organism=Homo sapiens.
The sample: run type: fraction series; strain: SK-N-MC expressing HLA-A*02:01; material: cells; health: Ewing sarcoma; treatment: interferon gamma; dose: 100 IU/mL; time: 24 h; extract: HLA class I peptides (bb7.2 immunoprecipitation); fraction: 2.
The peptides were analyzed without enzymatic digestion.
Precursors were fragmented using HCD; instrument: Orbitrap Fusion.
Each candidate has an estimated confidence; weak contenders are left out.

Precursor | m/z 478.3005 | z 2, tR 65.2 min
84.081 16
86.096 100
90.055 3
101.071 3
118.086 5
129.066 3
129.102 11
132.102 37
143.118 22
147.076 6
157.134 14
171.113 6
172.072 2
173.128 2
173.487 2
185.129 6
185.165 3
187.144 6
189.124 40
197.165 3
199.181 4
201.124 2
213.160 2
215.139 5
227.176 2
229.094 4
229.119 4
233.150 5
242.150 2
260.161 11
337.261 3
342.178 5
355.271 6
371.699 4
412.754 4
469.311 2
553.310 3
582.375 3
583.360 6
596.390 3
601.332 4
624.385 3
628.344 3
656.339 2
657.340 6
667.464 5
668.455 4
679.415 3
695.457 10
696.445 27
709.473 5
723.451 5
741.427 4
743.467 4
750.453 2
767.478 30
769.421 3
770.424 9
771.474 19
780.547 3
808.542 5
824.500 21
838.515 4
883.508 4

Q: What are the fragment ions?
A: 132.10 y1, 189.12 y2, 260.16 y3, 601.33 y7, 355.27 b3, 469.31 b4, 583.36 b6, 696.45 b7, 767.48 b8, 824.50 b9, 412.75 b9^2+, 171.11 y2-H2O, 242.15 y3-H2O, 337.26 b3-H2O, 679.42 b7-NH3, 750.45 b8-NH3, 101.07 internal AG-CO, 129.07 internal AG, 157.13 internal IA-CO, 172.07 internal NG, 185.13 internal IA, 199.18 internal LI-CO, 227.18 internal LI, 229.09 internal NGG, 342.18 internal INGG, 84.08 imm(K-NH3), 86.10 imm(L/I)

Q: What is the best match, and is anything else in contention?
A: KLINGGIAGL [very strong, 99%]